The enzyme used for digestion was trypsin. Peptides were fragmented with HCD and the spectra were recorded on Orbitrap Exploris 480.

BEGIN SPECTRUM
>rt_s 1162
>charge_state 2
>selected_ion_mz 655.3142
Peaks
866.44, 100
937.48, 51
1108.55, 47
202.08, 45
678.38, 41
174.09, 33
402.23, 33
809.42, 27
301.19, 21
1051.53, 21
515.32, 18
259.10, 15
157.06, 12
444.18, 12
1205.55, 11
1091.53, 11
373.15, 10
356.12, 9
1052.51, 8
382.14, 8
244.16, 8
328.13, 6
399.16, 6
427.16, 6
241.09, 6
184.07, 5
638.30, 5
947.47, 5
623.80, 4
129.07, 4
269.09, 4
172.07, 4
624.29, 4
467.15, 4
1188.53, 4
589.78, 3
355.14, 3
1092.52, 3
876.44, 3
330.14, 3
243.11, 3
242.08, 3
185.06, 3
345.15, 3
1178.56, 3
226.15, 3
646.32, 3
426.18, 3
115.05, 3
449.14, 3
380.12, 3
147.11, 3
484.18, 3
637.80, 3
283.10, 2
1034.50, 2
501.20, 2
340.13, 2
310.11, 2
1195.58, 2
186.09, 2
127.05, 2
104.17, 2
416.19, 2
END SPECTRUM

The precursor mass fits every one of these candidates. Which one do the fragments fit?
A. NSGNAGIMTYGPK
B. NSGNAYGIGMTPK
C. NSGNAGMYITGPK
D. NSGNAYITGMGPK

Which one? C, NSGNAGMYITGPK.

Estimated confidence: 99%
Peak assignments:
  129.07 internal-AG
  147.11 y1
  172.07 internal-GN
  174.09 a2
  184.07 b2-H2O
  185.06 b2-NH3
  186.09 internal-NA
  202.08 b2
  226.15 y2-H2O
  241.09 b3-H2O
  242.08 b3-NH3
  243.11 internal-GNA
  244.16 y2
  259.10 b3
  301.19 y3
  330.14 internal-SGNA
  345.15 a4
  355.14 b4-H2O
  356.12 b4-NH3
  373.15 b4
  402.23 y4
  416.19 a5
  426.18 b5-H2O
  427.16 b5-NH3
  444.18 b5
  484.18 b6-NH3
  501.20 b6
  515.32 y5
  589.78 y12-NH3(2+)
  678.38 y6
  809.42 y7
  866.44 y8
  937.48 y9
  1034.50 y10-NH3
  1051.53 y10
  1108.55 y11
  1178.56 y12-NH3
  1195.58 y12